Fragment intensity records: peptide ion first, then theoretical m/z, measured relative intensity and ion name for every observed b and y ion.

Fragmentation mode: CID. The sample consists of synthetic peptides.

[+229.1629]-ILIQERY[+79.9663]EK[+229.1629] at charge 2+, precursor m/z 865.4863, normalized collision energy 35
343.254 Th, 38 = b1 / 376.276 Th, 48 = y1 / 452.728 Th, 4 = y4 2+ / 456.338 Th, 55 = b2 / 491.816 Th, 1 = b6 2+ / 505.318 Th, 7 = y2
569.422 Th, 42 = b3 / 613.331 Th, 2 = b7 2+ / 637.821 Th, 40 = y7 2+ / 677.852 Th, 6 = b8 2+ / 694.363 Th, 59 = y8 2+ / 697.481 Th, 35 = b4
748.348 Th, 13 = y3 / 826.524 Th, 100 = b5 / 904.449 Th, 51 = y4 / 982.625 Th, 13 = b6 / 1033.492 Th, 9 = y5 / 1161.550 Th, 5 = y6
1225.654 Th, 7 = b7 / 1274.634 Th, 68 = y7 / 1354.697 Th, 56 = b8 / 1387.718 Th, 42 = y8

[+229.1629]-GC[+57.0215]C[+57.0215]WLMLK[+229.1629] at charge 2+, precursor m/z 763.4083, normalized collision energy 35
287.192 Th, 9 = b1 / 376.276 Th, 100 = y1 / 447.222 Th, 13 = b2 / 460.285 Th, 1 = y5 2+ / 489.360 Th, 62 = y2 / 607.253 Th, 28 = b3
620.400 Th, 94 = y3 / 733.484 Th, 68 = y4 / 793.332 Th, 46 = b4 / 906.416 Th, 83 = b5 / 919.564 Th, 33 = y5 / 1037.457 Th, 79 = b6
1079.594 Th, 23 = y6 / 1150.541 Th, 66 = b7 / 1239.625 Th, 9 = y7

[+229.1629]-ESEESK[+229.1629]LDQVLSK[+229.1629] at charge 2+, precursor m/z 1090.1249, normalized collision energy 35
359.213 Th, 3 = b1 / 376.276 Th, 7 = y1 / 446.245 Th, 2 = b2 / 463.308 Th, 19 = y2 / 574.814 Th, 1 = b6 2+ / 575.287 Th, 9 = b3
576.392 Th, 18 = y3 / 675.460 Th, 7 = y4 / 688.869 Th, 15 = b8 2+ / 694.948 Th, 2 = y8 2+ / 704.330 Th, 10 = b4 / 738.464 Th, 13 = y9 2+
752.898 Th, 9 = b9 2+ / 791.362 Th, 3 = b5 / 802.433 Th, 19 = b10 2+ / 803.519 Th, 71 = y5 / 858.975 Th, 8 = b11 2+ / 867.506 Th, 3 = y11 2+
902.491 Th, 7 = b12 2+ / 911.022 Th, 22 = y12 2+ / 918.546 Th, 14 = y6 / 1031.630 Th, 12 = y7 / 1148.620 Th, 11 = b6 / 1261.704 Th, 12 = b7
1376.731 Th, 100 = b8 / 1388.888 Th, 4 = y8 / 1475.920 Th, 12 = y9 / 1504.790 Th, 12 = b9 / 1603.858 Th, 17 = b10 / 1604.962 Th, 11 = y10
1716.942 Th, 19 = b11 / 1734.005 Th, 1 = y11 / 1803.974 Th, 5 = b12 / 1821.037 Th, 5 = y12

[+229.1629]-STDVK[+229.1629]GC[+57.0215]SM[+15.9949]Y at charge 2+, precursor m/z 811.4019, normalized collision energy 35
317.202 Th, 5 = b1 / 416.149 Th, 1 = y3 / 418.250 Th, 4 = b2 / 495.305 Th, 24 = b5 2+ / 523.816 Th, 7 = b6 2+ / 533.277 Th, 100 = b3
545.267 Th, 12 = y7 2+ / 603.831 Th, 22 = b7 2+ / 632.345 Th, 9 = b4 / 633.201 Th, 9 = y5 / 647.347 Th, 18 = b8 2+ / 720.865 Th, 30 = b9 2+
989.603 Th, 10 = b5 / 990.459 Th, 11 = y6 / 1046.625 Th, 4 = b6 / 1089.527 Th, 59 = y7 / 1204.554 Th, 4 = y8 / 1206.655 Th, 2 = b7
1293.687 Th, 2 = b8 / 1305.602 Th, 5 = y9

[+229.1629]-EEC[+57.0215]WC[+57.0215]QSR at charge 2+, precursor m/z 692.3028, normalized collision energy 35
262.151 Th, 6 = y2 / 359.213 Th, 45 = b1 / 390.210 Th, 10 = y3 / 488.255 Th, 67 = b2 / 513.200 Th, 2 = y7 2+ / 550.240 Th, 21 = y4
648.286 Th, 100 = b3 / 736.320 Th, 35 = y5 / 834.365 Th, 70 = b4 / 896.350 Th, 84 = y6 / 994.396 Th, 59 = b5 / 1025.393 Th, 70 = y7
1122.455 Th, 41 = b6 / 1209.487 Th, 38 = b7